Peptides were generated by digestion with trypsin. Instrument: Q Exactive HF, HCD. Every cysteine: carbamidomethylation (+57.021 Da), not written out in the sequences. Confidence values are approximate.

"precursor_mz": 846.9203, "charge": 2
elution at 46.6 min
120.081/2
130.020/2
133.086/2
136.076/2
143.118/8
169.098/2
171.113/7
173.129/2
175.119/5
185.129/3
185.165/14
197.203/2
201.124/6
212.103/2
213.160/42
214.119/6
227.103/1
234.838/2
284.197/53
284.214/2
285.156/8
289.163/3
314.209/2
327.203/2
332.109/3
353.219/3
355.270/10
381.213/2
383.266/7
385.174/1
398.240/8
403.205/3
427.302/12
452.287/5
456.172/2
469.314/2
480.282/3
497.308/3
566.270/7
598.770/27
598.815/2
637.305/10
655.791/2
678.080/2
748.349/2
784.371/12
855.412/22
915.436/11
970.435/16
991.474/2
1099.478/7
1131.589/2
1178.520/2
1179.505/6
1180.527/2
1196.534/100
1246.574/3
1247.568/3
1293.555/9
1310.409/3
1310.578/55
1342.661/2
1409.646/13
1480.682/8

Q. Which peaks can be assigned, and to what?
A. Imm-F = 120.081, Imm-Y = 136.076, int. AV-CO = 143.118, int. AV = 171.113, y1 = 175.119, int. LA = 185.129, a2 = 185.165, int. NP = 212.103, b2 = 213.160, int. VN = 214.119, int. PE = 227.103, b3 = 284.197, int. AVN = 285.156, y2 = 289.163, a4 = 355.270, b4 = 383.266, int. LAVN = 398.240, y3 = 403.205, int. NPED = 456.172, a5 = 469.314, b5-NH3 = 480.282, b5 = 497.308, y4 = 566.270, y10++ = 598.770, y5 = 637.305, y11++ = 655.791, y6 = 784.371, y7 = 855.412, y8 = 970.435, y9 = 1099.478, y10-H2O = 1178.520, y10-NH3 = 1179.505, y10 = 1196.534, y11-NH3 = 1293.555, y11 = 1310.578, y12 = 1409.646, y13 = 1480.682

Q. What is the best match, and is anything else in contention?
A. VLAVNPEDAFAYNNR
Posterior probability: 0.99
Other possibilities: -